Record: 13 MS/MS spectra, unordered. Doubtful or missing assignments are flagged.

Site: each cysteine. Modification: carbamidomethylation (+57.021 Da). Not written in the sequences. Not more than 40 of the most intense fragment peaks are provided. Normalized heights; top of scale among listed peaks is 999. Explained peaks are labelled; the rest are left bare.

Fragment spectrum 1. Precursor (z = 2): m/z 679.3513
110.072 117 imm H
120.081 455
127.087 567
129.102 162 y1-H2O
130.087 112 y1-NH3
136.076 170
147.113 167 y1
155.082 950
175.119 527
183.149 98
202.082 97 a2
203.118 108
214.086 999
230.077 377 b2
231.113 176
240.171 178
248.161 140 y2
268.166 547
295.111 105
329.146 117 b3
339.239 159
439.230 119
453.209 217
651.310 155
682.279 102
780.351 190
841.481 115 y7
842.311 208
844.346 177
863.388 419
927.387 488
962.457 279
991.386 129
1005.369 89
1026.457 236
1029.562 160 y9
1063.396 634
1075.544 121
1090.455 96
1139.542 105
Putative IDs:
* NDVSTHIETLTK (confidence 90%)
Elemental formula: C57H96N16O22
Bonds covered: 5 of 11
Measured neutral mass: 1356.688 Da

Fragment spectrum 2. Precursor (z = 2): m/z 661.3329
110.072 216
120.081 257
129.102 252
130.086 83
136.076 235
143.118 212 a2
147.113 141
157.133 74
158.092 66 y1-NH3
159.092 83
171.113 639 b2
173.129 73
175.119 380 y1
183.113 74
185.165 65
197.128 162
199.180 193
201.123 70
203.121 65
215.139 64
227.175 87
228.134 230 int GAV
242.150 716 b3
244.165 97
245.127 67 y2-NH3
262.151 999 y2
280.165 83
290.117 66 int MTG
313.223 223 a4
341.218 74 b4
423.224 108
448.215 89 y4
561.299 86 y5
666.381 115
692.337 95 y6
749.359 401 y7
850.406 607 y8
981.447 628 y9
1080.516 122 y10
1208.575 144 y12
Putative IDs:
* IGAVMTGMIADSR (confidence 99%)
Elemental formula: C54H96N16O18S2
Bonds covered: 11 of 12
Measured neutral mass: 1320.651 Da

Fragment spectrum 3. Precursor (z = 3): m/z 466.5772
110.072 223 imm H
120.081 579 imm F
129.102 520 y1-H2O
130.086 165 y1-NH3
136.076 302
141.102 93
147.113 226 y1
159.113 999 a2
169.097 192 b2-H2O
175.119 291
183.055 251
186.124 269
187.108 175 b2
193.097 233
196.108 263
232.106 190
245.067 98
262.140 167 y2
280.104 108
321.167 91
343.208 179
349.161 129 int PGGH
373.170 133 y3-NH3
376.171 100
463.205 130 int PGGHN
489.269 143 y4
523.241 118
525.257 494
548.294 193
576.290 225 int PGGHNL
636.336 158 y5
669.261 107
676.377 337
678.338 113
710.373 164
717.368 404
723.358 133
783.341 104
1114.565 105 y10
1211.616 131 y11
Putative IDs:
* SVPGGHNLFVQDK (confidence 99%)
Elemental formula: C62H96N18O19
Bonds covered: 6 of 12
Measured neutral mass: 1396.710 Da

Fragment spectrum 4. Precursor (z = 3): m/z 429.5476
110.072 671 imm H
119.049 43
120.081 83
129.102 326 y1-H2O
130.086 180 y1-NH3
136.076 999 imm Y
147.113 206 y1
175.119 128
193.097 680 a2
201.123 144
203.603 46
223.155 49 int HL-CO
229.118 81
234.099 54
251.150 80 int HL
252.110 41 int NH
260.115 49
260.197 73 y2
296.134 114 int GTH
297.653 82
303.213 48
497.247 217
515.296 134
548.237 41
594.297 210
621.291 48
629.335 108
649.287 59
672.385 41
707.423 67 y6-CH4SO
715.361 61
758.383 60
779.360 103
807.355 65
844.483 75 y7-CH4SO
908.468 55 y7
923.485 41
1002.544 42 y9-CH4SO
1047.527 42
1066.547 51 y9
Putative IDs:
* GYGTHLM[Oxidation]NHLK (confidence 90%)
Elemental formula: C56H87N17O16S
Bonds covered: 4 of 10
Measured neutral mass: 1285.621 Da

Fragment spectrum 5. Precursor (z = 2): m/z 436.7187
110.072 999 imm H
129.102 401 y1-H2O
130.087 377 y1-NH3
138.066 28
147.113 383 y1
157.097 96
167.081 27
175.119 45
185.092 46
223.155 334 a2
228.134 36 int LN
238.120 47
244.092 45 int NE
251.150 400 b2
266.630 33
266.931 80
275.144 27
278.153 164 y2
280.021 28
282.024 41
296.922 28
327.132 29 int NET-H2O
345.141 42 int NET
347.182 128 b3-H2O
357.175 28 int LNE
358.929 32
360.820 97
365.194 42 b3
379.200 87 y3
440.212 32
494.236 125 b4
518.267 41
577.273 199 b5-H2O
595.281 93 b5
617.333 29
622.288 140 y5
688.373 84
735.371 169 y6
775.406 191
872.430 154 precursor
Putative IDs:
* HLNETMK (confidence 99%)
Elemental formula: C36H61N11O12S
Bonds covered: 6 of 6
Measured neutral mass: 871.423 Da

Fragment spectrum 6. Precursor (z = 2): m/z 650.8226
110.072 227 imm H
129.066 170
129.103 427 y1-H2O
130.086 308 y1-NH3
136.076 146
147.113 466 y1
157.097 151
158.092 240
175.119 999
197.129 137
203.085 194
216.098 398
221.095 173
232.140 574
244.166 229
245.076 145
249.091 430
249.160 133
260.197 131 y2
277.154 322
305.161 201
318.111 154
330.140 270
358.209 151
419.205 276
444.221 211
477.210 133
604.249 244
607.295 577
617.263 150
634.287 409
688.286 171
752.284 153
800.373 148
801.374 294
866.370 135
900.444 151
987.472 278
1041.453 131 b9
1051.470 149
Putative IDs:
* M[Oxidation]MQHLDTPAIK (confidence 40%)
* MM[Oxidation]QHLDTPAIK (confidence 15%)
* other (confidence 45%)
Measured neutral mass: 1299.631 Da

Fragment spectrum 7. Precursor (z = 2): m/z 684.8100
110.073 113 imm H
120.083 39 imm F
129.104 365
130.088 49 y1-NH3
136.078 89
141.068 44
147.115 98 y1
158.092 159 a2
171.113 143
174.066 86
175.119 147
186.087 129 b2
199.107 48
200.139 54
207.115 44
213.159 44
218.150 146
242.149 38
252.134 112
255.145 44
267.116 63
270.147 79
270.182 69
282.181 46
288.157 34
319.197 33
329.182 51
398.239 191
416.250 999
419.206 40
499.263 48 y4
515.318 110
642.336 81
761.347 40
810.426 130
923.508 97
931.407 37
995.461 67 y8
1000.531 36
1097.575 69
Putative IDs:
* NASTSFFDHSQK (confidence 90%)
Elemental formula: C59H85N17O21
Bonds covered: 4 of 11
Measured neutral mass: 1367.605 Da

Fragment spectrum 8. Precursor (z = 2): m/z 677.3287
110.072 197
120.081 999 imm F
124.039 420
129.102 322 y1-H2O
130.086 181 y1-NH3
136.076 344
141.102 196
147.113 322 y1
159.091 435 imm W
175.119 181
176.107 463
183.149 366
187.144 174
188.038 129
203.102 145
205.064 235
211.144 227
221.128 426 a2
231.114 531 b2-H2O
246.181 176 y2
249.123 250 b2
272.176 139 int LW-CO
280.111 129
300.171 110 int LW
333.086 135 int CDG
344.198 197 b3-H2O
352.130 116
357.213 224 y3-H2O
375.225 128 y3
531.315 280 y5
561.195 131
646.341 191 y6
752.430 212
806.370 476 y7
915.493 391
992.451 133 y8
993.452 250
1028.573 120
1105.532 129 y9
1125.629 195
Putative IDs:
* FTLWCDGVEVK (confidence 99%)
Elemental formula: C62H92N14O18S
Bonds covered: 8 of 10
Organism: Spodoptera frugiperda
Measured neutral mass: 1352.643 Da

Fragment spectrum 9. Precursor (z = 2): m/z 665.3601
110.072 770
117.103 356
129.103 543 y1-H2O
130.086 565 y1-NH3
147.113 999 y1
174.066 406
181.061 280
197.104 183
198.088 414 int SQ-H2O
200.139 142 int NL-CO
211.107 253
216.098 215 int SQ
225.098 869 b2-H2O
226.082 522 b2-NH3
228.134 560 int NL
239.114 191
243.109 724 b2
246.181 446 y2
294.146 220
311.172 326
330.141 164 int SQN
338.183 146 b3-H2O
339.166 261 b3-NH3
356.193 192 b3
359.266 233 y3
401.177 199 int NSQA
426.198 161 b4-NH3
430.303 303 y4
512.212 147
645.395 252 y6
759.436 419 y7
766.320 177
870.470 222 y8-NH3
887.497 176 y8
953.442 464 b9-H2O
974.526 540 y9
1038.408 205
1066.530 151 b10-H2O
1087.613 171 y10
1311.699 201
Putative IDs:
* QNLSQNSQALVK (confidence 99%)
Elemental formula: C55H96N18O20
Bonds covered: 9 of 11
Measured neutral mass: 1328.706 Da

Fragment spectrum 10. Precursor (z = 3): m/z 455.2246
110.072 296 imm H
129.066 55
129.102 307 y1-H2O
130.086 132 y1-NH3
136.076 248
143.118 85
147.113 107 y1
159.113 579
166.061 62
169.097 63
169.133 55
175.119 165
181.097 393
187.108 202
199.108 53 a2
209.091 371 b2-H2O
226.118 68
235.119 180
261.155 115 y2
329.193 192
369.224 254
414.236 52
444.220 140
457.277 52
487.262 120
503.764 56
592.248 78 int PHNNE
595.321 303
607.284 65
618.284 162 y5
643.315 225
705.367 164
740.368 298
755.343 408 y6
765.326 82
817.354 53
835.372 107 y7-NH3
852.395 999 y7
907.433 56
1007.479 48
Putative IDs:
* EPVSVPHNNENK (confidence 90%)
Elemental formula: C57H90N18O21
Bonds covered: 5 of 11
Measured neutral mass: 1362.652 Da

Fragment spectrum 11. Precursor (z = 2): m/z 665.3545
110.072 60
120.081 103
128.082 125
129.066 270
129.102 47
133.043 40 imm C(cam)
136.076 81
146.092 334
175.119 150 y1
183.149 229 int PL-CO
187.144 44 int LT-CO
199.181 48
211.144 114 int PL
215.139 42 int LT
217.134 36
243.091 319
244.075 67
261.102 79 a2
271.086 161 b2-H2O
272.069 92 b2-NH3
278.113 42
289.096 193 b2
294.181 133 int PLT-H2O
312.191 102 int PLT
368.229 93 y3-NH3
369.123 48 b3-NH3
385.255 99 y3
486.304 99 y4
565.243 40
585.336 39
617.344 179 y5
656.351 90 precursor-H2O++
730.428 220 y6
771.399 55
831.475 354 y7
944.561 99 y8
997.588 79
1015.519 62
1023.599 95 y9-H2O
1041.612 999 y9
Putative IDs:
* QCPLTLMTPLR (confidence 99%)
Elemental formula: C57H100N16O16S2
Bonds covered: 8 of 10
Measured neutral mass: 1328.694 Da

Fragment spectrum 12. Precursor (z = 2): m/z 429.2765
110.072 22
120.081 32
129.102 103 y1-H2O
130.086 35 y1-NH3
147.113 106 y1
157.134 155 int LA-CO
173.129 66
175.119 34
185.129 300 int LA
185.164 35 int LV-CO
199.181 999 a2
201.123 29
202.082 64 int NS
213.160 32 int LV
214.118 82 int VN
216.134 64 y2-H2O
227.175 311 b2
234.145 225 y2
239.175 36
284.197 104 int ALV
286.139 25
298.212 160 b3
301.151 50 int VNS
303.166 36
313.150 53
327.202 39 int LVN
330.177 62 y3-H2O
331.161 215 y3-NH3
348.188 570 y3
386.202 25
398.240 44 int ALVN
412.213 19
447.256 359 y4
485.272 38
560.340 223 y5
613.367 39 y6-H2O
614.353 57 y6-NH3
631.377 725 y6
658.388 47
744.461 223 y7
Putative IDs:
* ILALVNSK (confidence 99%)
Elemental formula: C39H72N10O11
Bonds covered: 7 of 7
Organism: Spodoptera frugiperda
Measured neutral mass: 856.538 Da

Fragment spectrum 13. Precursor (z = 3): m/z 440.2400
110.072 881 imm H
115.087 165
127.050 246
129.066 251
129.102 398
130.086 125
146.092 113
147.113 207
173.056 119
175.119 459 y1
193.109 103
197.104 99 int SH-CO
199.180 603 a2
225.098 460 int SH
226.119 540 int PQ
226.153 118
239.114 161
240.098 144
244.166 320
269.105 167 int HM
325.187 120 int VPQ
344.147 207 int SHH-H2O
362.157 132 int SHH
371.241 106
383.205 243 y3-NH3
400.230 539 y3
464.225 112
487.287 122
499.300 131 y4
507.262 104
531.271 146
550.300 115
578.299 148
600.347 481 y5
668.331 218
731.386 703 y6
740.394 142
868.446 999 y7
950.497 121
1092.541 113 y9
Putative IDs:
* LISHHMTVPQR (confidence 99%)
Elemental formula: C57H95N19O15S
Bonds covered: 7 of 10
Measured neutral mass: 1317.698 Da

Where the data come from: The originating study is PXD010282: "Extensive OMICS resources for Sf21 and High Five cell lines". The study's record names Spodoptera frugiperda and Trichoplusia ni. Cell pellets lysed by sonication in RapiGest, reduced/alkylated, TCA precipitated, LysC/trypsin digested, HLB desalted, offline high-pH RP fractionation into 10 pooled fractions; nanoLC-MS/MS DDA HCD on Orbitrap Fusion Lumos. The protein sample was treated with trypsin for digestion. Charge deconvolution was applied to those fragments whose charge was readable.